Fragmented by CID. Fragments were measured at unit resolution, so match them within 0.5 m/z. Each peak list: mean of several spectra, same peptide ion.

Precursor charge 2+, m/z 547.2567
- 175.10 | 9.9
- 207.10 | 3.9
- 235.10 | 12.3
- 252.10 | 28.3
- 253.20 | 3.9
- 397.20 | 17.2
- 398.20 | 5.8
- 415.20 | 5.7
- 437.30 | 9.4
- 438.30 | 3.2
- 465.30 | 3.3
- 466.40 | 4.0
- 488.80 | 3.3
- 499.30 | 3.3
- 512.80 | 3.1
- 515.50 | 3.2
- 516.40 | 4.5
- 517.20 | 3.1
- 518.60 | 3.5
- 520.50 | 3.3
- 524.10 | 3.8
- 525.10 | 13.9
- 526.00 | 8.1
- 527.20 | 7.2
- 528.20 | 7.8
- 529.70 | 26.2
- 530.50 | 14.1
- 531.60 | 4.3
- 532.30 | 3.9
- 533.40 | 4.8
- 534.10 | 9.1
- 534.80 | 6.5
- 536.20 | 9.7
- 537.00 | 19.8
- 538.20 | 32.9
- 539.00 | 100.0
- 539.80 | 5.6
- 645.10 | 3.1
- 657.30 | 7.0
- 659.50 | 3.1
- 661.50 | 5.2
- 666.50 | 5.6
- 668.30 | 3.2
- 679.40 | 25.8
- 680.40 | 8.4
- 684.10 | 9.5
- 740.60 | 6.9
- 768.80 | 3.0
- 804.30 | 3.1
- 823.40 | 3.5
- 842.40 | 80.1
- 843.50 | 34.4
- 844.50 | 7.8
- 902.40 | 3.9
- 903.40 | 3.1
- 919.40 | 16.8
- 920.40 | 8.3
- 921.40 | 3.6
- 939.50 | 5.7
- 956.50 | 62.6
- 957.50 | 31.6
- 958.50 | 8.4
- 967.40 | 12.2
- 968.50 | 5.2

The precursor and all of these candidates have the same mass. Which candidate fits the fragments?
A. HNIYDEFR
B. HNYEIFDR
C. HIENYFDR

The peptide is HNYEIFDR (B). Matched b and y ions by option: 6 for A, 10 for B and 7 for C.

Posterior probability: 99%
Peak identities: 175.10 (y1), 235.10 (b2-NH3), 252.10 (b2), 397.20 (b3-H2O), 415.20 (b3), 437.30 (y3), 438.30 (y3 iso1), 532.30 (y4-H2O), 538.20 (precursor-H2O(2+)), 657.30 (b5), 679.40 (y5), 680.40 (y5 iso1), 804.30 (b6), 842.40 (y6), 843.50 (y6 iso1), 902.40 (b7-NH3), 919.40 (b7), 920.40 (b7 iso1), 939.50 (y7-NH3), 956.50 (y7), 957.50 (y7 iso1)